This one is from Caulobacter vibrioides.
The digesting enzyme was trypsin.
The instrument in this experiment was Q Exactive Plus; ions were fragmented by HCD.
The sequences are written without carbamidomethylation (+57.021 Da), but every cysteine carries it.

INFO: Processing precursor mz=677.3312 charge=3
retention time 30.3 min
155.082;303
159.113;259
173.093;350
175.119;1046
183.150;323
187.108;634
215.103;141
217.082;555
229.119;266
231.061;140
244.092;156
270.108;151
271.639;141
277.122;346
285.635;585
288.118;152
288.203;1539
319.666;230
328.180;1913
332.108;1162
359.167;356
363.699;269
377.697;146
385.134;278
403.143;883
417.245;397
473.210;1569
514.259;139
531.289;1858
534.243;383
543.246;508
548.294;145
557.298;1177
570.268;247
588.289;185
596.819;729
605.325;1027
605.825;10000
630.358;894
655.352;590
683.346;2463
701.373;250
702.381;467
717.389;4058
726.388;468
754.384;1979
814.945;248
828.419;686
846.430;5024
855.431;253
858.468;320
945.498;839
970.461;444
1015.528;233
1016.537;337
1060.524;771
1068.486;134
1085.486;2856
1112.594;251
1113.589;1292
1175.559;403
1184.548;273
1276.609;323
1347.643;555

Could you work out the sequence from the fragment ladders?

The precursor ion at m/z 677.3312 carries charge 3+, so its neutral mass is 2028.972 Da.

y series | from C-terminus | start H2O + H+ (19.018):
y1 175.119: +156.101 = R
y2 288.203: +113.084 = L/I
y3 417.245: +129.042 = E
y4 531.289: +114.044 = N
y5 630.358: +99.069 = V
y6 717.389: +87.031 = S
y7 846.430: +129.041 = E
y8 945.498: +99.068 = V
y9 1060.524: +115.026 = D
y10 1175.559: +115.035 = D
y11 1276.609: +101.050 = T
y12 1347.643: +71.034 = A
Intact peptide (MH+) less the final y ion: 682.34 = a stretch that the mass alone does not identify

b series, reading in from the N-terminus, initial value a proton (1.007):
b ion 359.167: +358.160 = a stretch that the mass alone does not identify
b ion 473.210: +114.043 = N
b ion 570.268: +97.058 = P
b ion 683.346: +113.078 = L/I
b ion 754.384: +71.038 = A
b ion 855.431: +101.047 = T
b ion 970.461: +115.030 = D
b ion 1085.486: +115.025 = D
b ion 1184.548: +99.062 = V

Sequence with mass gaps: (358.160 Da)NPLATDDVESVNELR. L is written for L/I.

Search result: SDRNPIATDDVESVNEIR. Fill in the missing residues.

The gap of 358.160 is SDR, calculated 358.160.
Its calculated mass is 2028.971 Da, and the precursor gives 2028.972.

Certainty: 0.99
Annotation: 155.082 (internal AT-H2O), 159.113 (internal SV-CO), 173.093 (internal AT), 175.119 (y1), 187.108 (internal SV), 215.103 (internal DV), 217.082 (internal TD), 229.119 (internal VE), 231.061 (internal DD), 244.092 (internal NE), 270.108 (internal ATD-H2O), 277.122 (b5-NH3^2), 285.635 (b5^2), 288.118 (internal ATD), 288.203 (y2), 332.108 (internal TDD), 359.167 (b3), 377.697 (b7^2), 403.143 (internal ATDD), 417.245 (y3), 473.210 (b4), 514.259 (y4-NH3), 531.289 (y4), 534.243 (b10-H2O^2), 543.246 (b10^2), 570.268 (b5), 630.358 (y5), 655.352 (a6), 683.346 (b6), 717.389 (y6), 726.388 (a7), 754.384 (b7), 828.419 (y7-H2O), 846.430 (y7), 855.431 (b8), 945.498 (y8), 970.461 (b9), 1060.524 (y9), 1085.486 (b10), 1175.559 (y10), 1184.548 (b11), 1276.609 (y11), 1347.643 (y12)
Looks chimeric with: AAPPGTGVIAGGPMR [z=2] - 588.289 (y6), 701.373 (y7), 1015.528 (y11), 1112.594 (y12)